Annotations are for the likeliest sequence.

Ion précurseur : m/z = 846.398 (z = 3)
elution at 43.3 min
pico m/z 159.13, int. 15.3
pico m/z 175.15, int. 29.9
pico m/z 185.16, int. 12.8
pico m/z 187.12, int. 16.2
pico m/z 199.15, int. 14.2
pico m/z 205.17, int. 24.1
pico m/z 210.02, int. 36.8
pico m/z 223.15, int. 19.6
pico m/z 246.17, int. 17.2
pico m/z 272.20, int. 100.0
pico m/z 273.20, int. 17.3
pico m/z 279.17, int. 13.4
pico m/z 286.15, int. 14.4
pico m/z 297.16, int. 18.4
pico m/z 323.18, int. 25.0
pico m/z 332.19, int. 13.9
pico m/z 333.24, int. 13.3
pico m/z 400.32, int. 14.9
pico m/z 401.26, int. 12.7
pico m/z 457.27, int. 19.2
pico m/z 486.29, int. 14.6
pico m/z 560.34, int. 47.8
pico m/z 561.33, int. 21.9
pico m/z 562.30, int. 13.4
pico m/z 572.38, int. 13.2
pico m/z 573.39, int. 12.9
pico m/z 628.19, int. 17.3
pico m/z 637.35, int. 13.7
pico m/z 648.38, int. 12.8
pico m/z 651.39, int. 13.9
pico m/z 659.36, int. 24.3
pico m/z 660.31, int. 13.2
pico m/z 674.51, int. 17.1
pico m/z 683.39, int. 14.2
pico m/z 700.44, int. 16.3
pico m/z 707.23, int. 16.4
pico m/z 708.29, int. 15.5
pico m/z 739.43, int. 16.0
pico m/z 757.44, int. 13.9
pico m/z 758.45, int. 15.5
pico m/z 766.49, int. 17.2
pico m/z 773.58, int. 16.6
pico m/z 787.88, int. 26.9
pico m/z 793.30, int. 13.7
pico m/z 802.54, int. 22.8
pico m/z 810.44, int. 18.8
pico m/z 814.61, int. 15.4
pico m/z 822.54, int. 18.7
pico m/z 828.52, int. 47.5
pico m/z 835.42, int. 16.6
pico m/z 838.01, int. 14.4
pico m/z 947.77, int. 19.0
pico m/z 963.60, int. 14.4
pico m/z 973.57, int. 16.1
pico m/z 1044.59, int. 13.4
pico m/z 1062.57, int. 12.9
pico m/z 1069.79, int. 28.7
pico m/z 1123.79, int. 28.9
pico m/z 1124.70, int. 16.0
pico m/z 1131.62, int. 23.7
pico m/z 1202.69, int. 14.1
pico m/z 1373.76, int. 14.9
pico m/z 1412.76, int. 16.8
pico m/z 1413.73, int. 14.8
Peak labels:
- y1+, 175.15
- b2+, 199.15
- y2+, 272.20
- b3+, 286.15
- b4+, 400.32
- y4+, 457.27
- y5+, 572.38
- y6-NH3+, 683.39
- y6+, 700.44
- y16++, 766.49
- y20++, 947.77
- y9+, 973.57
- y10+, 1044.59
- y22++, 1069.79
- y11+, 1131.62
- y12+, 1202.69
- y14+, 1373.76
Ranking:
  TPSNPFSFGASAGNASASGEKDNAPR, 0.99
Mods: none; Molecular formula: C106H161N33O40; Intensity explained: 31%; Cleavages seen: 15 of 25; Organism: Trypanosoma brucei; Observed mass: 2536.172 Da; Stretches of unproven order: T1-P2, P5-F6, S7-A10, S11-A12, G13-N14, S18-E20, N23-A24

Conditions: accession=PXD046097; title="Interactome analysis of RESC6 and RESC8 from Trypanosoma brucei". Organism(s): Trypanosoma brucei. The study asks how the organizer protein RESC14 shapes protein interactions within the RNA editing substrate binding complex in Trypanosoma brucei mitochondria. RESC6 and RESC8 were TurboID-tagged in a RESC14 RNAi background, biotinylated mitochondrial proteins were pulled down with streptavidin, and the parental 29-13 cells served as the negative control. Sample conditions: strain: procyclic form 29-13; material: mitochondrial extract; extract: streptavidin pulldown of biotinylated proteins; genotype: RESC8-TurboID, RESC14 RNAi. Digestion protease: trypsin. The spectra come from Orbitrap Fusion Lumos, and fragmentation was by HCD. Fragment m/z values are accurate only to about 0.5.